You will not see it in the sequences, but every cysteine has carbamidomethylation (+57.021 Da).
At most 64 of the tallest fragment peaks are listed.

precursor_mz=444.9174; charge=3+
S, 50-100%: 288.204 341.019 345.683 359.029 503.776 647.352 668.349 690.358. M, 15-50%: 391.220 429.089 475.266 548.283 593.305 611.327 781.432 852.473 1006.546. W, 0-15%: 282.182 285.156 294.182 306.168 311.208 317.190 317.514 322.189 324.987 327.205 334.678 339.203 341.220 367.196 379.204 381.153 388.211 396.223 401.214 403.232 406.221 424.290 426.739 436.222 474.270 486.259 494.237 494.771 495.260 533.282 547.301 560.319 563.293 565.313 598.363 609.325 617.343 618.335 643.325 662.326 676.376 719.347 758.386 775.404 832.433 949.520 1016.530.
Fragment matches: 288.204 y2; 668.349 y6; 503.776 y10²⁺; 475.266 y9²⁺; 781.432 y7; 1006.546 y10; 852.473 y8; 391.220 y7²⁺; 611.327 y5; 560.319 y11²⁺; 282.182 PAL internal; 949.520 y9; 339.203 IGPA internal; 474.270 y4; 426.739 y8²⁺; 334.678 y6²⁺; 617.343 y12²⁺; 403.232 y3; 306.168 y5²⁺; 494.771 y10-H2O²⁺; 381.153 GHAD internal; 547.301 PALGHA internal; 285.156 NIG internal; 367.196 b4-NH3; 327.205 b3; 495.260 y10-NH3²⁺
Top candidate: VNIGPALGHADLR
Confidence: 0.99
Modified residues: none
Molecular formula: C58H97N19O17
Theoretical neutral mass: 1331.7310 Da
Matched intensity: 45%
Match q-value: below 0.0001
Source protein: Long-chain-fatty-acid CoA ligase (MXAN_1528, Q1DC43)
Measured neutral mass: 1331.730 Da
Residues the ladder does not order: L12-R13

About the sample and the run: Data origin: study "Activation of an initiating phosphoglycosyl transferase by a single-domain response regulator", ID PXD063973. The sample was prepared from Myxococcus xanthus DK 1622. Sample conditions: strain: DK1622 background; material: cells. Peptides were generated by digestion with trypsin. Acquisition details: instrument Orbitrap Exploris 480, fragmentation HCD.